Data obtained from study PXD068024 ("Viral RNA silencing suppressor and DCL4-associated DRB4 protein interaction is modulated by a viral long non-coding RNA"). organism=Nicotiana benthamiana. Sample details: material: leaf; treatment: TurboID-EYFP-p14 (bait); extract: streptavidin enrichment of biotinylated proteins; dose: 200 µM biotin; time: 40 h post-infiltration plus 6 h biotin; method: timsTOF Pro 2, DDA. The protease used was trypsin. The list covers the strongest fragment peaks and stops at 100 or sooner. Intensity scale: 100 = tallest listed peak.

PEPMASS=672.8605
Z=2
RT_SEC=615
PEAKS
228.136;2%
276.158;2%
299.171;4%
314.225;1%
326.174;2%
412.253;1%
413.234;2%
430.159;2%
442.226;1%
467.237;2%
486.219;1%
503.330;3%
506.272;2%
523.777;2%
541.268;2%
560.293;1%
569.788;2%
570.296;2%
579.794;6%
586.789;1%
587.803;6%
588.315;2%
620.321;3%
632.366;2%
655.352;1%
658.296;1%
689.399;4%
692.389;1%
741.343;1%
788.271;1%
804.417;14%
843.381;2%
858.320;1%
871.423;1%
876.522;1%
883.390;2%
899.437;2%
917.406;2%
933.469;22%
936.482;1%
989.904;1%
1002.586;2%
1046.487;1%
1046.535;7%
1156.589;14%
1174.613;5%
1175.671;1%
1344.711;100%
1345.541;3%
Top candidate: AVQLEDGEKVTR
Confidence in the match: 99%
Monoisotopic mass: 1343.7045 Da
Precursor mass error: +1.5 ppm
Share of listed intensity explained: 75%
Backbone bonds with an ion: 7 of 11
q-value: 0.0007
Peaks accounted for:
| m/z | ion |
|---|---|
| 299.171 | b3 |
| 412.253 | b4 |
| 467.237 | y8^2 |
| 486.219 | QLED internal |
| 503.330 | y4 |
| 523.777 | y9^2 |
| 587.803 | y10^2 |
| 632.366 | y5 |
| 689.399 | y6 |
| 804.417 | y7 |
| 933.469 | y8 |
| 1046.535 | y9 |
| 1156.589 | y10-H2O |
| 1174.613 | y10 |
| 1344.711 | prec |